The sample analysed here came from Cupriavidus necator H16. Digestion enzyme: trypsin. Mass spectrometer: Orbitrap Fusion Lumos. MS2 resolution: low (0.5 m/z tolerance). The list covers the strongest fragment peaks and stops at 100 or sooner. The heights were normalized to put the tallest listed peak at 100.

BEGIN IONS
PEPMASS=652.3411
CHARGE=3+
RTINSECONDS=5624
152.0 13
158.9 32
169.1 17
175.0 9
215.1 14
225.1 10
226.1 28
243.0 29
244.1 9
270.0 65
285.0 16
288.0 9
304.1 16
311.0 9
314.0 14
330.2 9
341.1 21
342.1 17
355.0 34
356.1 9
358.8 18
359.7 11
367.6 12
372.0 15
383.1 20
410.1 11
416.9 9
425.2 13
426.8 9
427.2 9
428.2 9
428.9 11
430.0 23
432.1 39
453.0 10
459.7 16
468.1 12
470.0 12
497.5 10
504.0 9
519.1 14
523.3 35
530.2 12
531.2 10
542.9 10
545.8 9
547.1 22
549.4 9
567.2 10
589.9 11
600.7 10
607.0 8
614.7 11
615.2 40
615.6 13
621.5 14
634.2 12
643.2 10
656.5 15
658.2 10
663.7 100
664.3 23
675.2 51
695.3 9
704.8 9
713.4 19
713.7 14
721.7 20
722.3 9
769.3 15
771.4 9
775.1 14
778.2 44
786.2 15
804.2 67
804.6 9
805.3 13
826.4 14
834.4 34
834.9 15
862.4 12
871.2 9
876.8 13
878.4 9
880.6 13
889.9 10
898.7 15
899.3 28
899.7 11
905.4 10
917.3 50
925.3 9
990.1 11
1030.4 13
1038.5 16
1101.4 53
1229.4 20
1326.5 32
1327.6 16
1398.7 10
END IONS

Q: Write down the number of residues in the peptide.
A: 17 residues long.

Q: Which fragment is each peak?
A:
158.9 b(2)
175.0 y(1)
270.0 b(3)-H2O
288.0 b(3)
304.1 y(2)
383.1 b(4)-H2O
432.1 y(3)
530.2 b(5)
547.1 y(4)
615.2 y(10)^2
658.2 y(5)-NH3
663.7 y(11)^2
675.2 y(5)
713.4 y(12)^2
778.2 y(13)^2
786.2 y(6)-H2O
804.2 y(6)
834.4 y(14)^2
898.7 y(15)^2
917.3 y(7)
925.3 b(9)
1030.4 y(8)
1038.5 b(10)
1101.4 y(9)
1229.4 y(10)
1326.5 y(11)
1327.6 y(11)+i

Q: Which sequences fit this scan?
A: ASELEVPKALIEQDQER, 99%